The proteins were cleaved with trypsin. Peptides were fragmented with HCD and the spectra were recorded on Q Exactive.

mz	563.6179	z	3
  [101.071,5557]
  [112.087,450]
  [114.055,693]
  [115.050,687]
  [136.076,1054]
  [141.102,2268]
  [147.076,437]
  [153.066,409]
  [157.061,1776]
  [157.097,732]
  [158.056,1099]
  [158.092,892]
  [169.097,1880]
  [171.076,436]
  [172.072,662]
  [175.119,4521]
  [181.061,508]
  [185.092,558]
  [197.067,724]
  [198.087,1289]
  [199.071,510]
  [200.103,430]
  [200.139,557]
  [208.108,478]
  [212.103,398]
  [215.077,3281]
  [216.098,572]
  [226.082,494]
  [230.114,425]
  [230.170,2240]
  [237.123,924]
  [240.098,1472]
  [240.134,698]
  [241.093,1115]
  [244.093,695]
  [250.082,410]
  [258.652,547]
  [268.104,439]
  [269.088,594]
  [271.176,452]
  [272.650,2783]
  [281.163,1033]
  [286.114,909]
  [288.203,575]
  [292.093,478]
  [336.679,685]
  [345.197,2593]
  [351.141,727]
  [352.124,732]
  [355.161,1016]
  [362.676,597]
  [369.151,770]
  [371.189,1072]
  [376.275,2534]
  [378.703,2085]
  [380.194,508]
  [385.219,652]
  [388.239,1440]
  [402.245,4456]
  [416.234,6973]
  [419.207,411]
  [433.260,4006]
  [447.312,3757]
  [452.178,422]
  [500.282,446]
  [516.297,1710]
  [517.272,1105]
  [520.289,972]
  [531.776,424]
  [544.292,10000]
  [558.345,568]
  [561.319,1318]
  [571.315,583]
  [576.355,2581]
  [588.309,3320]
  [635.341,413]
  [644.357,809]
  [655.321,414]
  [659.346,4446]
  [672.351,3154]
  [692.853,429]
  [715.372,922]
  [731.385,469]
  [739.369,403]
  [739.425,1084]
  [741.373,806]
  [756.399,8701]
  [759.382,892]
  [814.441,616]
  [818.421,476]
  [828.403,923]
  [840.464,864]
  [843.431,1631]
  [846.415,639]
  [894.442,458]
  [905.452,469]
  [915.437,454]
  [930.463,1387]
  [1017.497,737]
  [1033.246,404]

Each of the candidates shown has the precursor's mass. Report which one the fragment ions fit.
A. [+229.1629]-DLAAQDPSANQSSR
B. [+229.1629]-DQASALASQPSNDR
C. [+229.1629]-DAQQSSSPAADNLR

C

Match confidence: 0.99
Peak identities: Imm-Q 101.071 | Imm-R-NH3 112.087 | internal PA-CO 141.102 | internal SP-CO 157.097 | y1-NH3 158.092 | internal PA 169.097 | y1 175.119 | internal SP 185.092 | internal QS-H2O 198.087 | internal AQ 200.103 | internal QS 216.098 | cleaved tag 230.170 | internal PAA 240.134 | y2-NH3 271.176 | y2 288.203 | b1 345.197 | internal PAAD 355.161 | y7++ 378.703 | y3-NH3 385.219 | a2 388.239 | y3 402.245 | b2 416.234 | a3 516.297 | y4 517.272 | b3 544.292 | y5 588.309 | a4 644.357 | b4-NH3 655.321 | y6 659.346 | b4 672.351 | a5 731.385 | y7-NH3 739.369 | b5-H2O 741.373 | y7 756.399 | b5 759.382 | a6 818.421 | b6-H2O 828.403 | y8 843.431 | b6 846.415 | b7-H2O 915.437 | y9 930.463 | y10 1017.497